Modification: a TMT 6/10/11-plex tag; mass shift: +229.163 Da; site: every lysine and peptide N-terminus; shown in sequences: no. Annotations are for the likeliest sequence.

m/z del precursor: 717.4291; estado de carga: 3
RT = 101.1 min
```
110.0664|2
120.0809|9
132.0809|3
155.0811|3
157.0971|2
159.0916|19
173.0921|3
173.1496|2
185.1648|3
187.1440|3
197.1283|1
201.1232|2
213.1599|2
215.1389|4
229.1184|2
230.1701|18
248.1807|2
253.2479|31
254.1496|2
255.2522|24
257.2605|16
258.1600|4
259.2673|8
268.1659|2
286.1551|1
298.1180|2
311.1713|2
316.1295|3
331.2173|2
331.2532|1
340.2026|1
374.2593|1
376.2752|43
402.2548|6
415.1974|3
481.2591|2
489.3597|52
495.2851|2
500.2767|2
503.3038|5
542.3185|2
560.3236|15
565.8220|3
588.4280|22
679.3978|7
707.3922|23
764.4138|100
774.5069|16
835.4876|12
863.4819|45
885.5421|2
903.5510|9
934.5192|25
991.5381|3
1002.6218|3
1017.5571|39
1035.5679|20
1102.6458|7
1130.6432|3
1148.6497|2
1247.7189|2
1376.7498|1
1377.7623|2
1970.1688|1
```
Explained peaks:
m/z 376.28: y1 +K
m/z 489.36: y2 +L
m/z 588.43: y3 +V
m/z 774.51: y4 +W
m/z 903.55: y5 +E
m/z 1002.62: y6 +V
m/z 331.22: b1 +T
m/z 402.25: b2 +A
m/z 503.30: b3 +T
m/z 560.32: b4 +G
m/z 707.39: b5 +F
m/z 764.41: b6 +G
m/z 863.48: b7 +V
m/z 934.52: b8 +A
m/z 1035.57: b9 +T
m/z 1148.65: b10 +L
m/z 1247.72: b11 +V
m/z 1376.75: b12 +E
m/z 885.54: y5-H2O
m/z 542.32: b4-H2O
m/z 1017.56: b9-H2O
m/z 1130.64: b10-H2O
m/z 374.26: a2
m/z 679.40: a5
m/z 835.49: a7
m/z 155.08: int. AT-H2O
m/z 157.10: int. GV
m/z 173.09: int. AT
m/z 185.16: int. LV-CO
m/z 187.14: int. TL-CO
m/z 197.13: int. TL-H2O
m/z 201.12: int. VE-CO
m/z 213.16: int. LV
m/z 215.14: int. TL
m/z 229.12: int. VE
m/z 258.16: int. WV-CO
m/z 286.16: int. WV
m/z 298.12: int. EW-H2O
m/z 316.13: int. EW
m/z 415.20: int. VEW
m/z 120.08: immonium F
m/z 159.09: immonium W
m/z 230.17: intact tag
m/z 1377.76: b12+i
ID: TATGFGVATLVEWVLK
ID confidence: 0.99
Modified residues: only the fixed ones | Molecular formula: C96[13C]8H166N20[15N]2O26 | Theoretical neutral mass: 2149.2553 Da | Precursor error: +4.7 ppm | Cleavages seen: 15 of 15 | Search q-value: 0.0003 | Protein: Cytosol aminopeptidase domain-containing protein (KIW84_040262, A0A9D4X719) | Residues: 556-571 | Protein's organism: Pisum sativum

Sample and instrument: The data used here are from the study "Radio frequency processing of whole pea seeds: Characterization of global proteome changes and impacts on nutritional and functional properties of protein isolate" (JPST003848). The sample comes from Lathyrus oleraceus subsp. oleraceus. Enzymatic digestion was performed using trypsin. The instrument used was Q Exactive.